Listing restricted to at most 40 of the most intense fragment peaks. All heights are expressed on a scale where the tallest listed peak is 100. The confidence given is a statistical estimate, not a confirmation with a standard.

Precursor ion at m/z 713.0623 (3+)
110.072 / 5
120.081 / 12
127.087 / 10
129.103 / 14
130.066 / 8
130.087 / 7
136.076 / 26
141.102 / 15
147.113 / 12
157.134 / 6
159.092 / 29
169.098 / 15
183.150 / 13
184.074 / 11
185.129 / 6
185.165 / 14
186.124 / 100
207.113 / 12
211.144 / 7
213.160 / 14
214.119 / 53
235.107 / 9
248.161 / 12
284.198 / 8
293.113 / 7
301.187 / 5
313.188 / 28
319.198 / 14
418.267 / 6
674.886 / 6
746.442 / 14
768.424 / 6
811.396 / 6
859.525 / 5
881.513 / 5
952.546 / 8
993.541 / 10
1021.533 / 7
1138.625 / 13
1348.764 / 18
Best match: not identified
Observed mass: 2136.165 Da

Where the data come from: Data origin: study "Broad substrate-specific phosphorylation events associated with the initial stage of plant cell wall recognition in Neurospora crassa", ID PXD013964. The biological source of the sample is Neurospora crassa. Sample details: strain: FGSC 2489; genotype: wild type; medium: Vogel's salts, pre-grown on 2% sucrose; treatment: D-galacturonic acid + L-rhamnose; dose: 1 mM each; time: 2 minute. Cleaved with trypsin. For these measurements the instrument was Q Exactive.